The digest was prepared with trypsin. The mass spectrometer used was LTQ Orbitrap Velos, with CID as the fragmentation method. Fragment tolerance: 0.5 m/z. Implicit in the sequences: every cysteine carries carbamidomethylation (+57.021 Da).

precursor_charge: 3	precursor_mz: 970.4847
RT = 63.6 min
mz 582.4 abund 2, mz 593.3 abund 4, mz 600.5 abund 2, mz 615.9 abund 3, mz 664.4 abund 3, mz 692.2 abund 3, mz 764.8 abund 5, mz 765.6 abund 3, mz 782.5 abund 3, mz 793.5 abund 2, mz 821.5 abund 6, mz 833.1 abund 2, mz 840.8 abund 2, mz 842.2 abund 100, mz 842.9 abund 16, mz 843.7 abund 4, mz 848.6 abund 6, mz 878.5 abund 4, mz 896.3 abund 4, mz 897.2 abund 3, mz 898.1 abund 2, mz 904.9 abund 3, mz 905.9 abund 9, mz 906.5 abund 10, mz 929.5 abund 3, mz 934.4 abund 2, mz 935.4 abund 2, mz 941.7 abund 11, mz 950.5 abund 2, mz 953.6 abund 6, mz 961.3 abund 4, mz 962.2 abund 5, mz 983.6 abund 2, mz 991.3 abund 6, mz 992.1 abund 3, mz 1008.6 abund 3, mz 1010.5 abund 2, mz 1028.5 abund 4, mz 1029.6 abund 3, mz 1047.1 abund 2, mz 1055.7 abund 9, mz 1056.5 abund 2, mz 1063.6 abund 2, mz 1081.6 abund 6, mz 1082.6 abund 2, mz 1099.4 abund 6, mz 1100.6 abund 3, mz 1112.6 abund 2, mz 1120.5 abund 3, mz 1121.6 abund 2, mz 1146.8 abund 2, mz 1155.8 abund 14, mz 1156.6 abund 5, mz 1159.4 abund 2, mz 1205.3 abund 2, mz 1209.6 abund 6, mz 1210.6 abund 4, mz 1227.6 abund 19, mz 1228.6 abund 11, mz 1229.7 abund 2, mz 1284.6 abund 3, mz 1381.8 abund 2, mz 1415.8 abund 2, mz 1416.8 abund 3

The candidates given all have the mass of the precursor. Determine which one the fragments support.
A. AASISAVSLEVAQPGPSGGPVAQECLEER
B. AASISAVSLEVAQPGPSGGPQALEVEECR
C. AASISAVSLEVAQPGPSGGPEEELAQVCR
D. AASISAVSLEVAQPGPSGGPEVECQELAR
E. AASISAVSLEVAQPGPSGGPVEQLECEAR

Answer B: AASISAVSLEVAQPGPSGGPQALEVEECR. Counting the matched b and y ions gives 17 for A, 21 for B, 17 for C, 17 for D and 18 for E.

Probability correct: 99%
Ions assigned: y4 593.3 | y5 692.2 | y14^2+ 764.8 | b9-18 782.5 | y16^2+ 842.2 | y17^2+ 905.9 | b10 929.5 | y7 934.4 | y18^2+ 941.7 | b11-18 1010.5 | b11 1028.5 | b11 isotope 1029.6 | y20^2+ 1055.7 | b12-18 1081.6 | b12-18 isotope 1082.6 | b12 1099.4 | y22^2+ 1155.8 | b13-18 1209.6 | b13 1227.6 | b13 isotope 1228.6